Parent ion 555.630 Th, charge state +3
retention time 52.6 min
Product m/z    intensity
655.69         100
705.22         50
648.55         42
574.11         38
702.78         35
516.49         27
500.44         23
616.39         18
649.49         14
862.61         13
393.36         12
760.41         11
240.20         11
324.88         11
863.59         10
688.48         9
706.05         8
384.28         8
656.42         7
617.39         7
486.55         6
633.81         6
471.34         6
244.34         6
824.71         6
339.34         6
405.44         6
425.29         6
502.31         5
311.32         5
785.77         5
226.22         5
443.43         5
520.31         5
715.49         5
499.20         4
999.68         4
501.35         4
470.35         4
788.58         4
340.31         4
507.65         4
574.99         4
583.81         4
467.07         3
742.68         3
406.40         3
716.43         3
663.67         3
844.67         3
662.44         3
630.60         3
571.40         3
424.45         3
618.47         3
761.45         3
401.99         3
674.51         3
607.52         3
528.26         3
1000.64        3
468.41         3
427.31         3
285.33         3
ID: QQVYDVFHPPPLPK - confident
PTMs: none | Monoisotopic mass: 1663.8722 Da | Explained intensity: 65% | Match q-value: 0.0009 | Protein: Discs large 5, isoform A (Dlg5, Q9VKG8) | Neutral mass: 1663.868 Da
What each peak is:
| m/z | ion |
|---|---|
| 240.20 | b2-NH3 |
| 244.34 | y2 |
| 324.88 | y6++ |
| 393.36 | y7++ |
| 467.07 | y8++ |
| 500.44 | b8-H2O++ |
| 502.31 | b4-NH3 |
| 516.49 | y9++ |
| 574.11 | y10++ |
| 616.39 | b5-H2O |
| 648.55 | y6 |
| 649.49 | y6 M+1 |
| 655.69 | y11++ |
| 702.78 | b12-H2O++ |
| 705.22 | y12++ |
| 715.49 | b6-H2O |
| 862.61 | b7-H2O |

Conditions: The specimen is from Drosophila melanogaster. Recorded for this sample: strain: S2; material: cells, immunoprecipitated gel band. Protein digestion was performed with trypsin. Instrument: LTQ Orbitrap Elite, CID. The fragment scans are low resolution (about ±0.5 m/z).